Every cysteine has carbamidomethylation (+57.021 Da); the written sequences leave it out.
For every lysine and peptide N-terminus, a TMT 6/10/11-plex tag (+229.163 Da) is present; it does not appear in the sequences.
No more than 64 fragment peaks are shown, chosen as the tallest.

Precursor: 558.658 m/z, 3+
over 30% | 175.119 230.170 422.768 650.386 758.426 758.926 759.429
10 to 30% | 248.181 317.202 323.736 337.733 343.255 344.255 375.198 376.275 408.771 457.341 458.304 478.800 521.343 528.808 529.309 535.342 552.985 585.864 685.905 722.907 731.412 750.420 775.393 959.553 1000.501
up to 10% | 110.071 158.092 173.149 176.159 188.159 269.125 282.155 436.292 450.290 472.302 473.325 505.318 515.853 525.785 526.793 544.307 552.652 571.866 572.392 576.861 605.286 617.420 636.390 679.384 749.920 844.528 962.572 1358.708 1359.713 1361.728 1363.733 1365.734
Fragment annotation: 175.119 y1 | 375.198 y3 | 605.286 y5 | 775.393 y7 | 1000.501 y9 | 679.384 y10²⁺ | 317.202 b1 | 337.733 b2²⁺ | 450.290 b4²⁺ | 478.800 b5²⁺ | 535.342 b6²⁺ | 585.864 b7²⁺ | 650.386 b8²⁺ | 685.905 b9²⁺ | 750.420 b10²⁺ | 158.092 y1-NH3 | 576.861 b7-H2O²⁺ | 552.652 precursor-H2O³⁺ | 552.985 precursor-NH3³⁺ | 230.170 tag ion
Proposed peptide: SKPQGLTEAER
Certainty: near certain
Close rivals: none found
Modifications: only the fixed ones
Intensity explained: 39%
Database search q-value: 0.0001
Source protein: Nuclear factor NF-kappa-B p100 subunit (Nfkb2, Q9WTK5)
Position in protein: 161-171
Organism: Mus musculus
Measured neutral mass: 1672.952 Da

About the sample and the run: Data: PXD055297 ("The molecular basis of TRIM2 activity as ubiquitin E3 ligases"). Organisms in this study: Homo sapiens and Mus musculus. Sample conditions: method: TMT isobaric labelling, high pH reversed-phase fractionation, nanoLC-MS/MS DDA; fraction: fraction 11. The protease used was trypsin. Acquired with HCD fragmentation.